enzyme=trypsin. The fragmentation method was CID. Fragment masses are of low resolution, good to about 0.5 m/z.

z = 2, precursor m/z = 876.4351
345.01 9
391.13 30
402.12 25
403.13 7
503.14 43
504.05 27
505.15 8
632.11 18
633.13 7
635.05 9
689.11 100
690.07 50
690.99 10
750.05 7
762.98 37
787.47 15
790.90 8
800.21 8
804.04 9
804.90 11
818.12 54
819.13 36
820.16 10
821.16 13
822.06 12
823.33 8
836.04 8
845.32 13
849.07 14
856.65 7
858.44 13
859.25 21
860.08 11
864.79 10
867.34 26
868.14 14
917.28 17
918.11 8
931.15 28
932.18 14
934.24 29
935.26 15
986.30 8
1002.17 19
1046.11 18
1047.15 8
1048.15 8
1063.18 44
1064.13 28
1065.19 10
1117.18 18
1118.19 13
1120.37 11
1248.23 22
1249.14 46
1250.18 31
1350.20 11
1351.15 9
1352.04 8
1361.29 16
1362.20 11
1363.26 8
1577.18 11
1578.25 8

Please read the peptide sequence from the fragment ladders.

For the precursor at m/z 876.4351 in charge state 2+, the neutral mass is 1750.856 Da.

Reading the y ions from the C-terminus, with water plus a proton (19.018) as the start:
y(n) 345.01: +325.99 = maybe Y + Y
y(n) 402.12: +57.11 = G
y(n) 503.14: +101.02 = T
y(n) 632.11: +128.97 = E
y(n) 689.11: +57.00 = G
y(n) 818.12: +129.01 = E
y(n) 931.15: +113.03 = L/I
y(n) 1002.17: +71.02 = A
y(n) 1117.18: +115.01 = D
y(n) 1248.23: +131.05 = M
y(n) 1361.29: +113.06 = L/I
Taking the last y ion from MH+ leaves 390.57 = unidentified residues

We read the b series from the N-terminus, starting from a proton (1.007):
b(n) 391.13: +390.12 = unidentified residues
b(n) 635.05: +243.92 = a gap consistent with D + E, or F + P, or L/I + M, or M(+15.99) + P
b(n) 750.05: +115.00 = D
b(n) 821.16: +71.11 = A
b(n) 934.24: +113.08 = L/I
b(n) 1063.18: +128.94 = E
b(n) 1120.37: +57.19 = G
b(n) 1249.14: +128.77 = E
b(n) 1350.20: +101.06 = T

Sequence with mass gaps: [390.12]LMDALEGETG[325.99]. L stands for leucine or isoleucine, which have the same mass.

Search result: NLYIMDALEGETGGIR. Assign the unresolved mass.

NLY accounts for the 390.12 gap (calc. 390.190).
GIR accounts for the 325.99 gap (calc. 326.207).
Calculated mass 1750.856 Da; observed 1750.856 Da.

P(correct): 0.99
Assignments:
y3: 345.01
y4: 402.12
y5: 503.14
y6: 632.11
y7: 689.11
y8: 818.12
y9: 931.15
y10: 1002.17
y11: 1117.18
y12: 1248.23
y13: 1361.29
y14^2: 762.98
b3: 391.13
b5: 635.05
b6: 750.05
b7: 821.16
b8: 934.24
b9: 1063.18
b10: 1120.37
b11: 1249.14
b12: 1350.20
y8-H2O: 800.21
b7-NH3: 804.04
b8-NH3: 917.28
b9-NH3: 1046.11
precursor-H2O^2: 867.34
y4+i: 403.13
y6+i: 633.13
y7+i: 690.07
y8+i: 819.13
b8-NH3+i: 918.11
y9+i: 932.18
b8+i: 935.26
b9-NH3+i: 1047.15
b9+i: 1064.13
y11+i: 1118.19
b11+i: 1250.18
b12+i: 1351.15
y13+i: 1362.20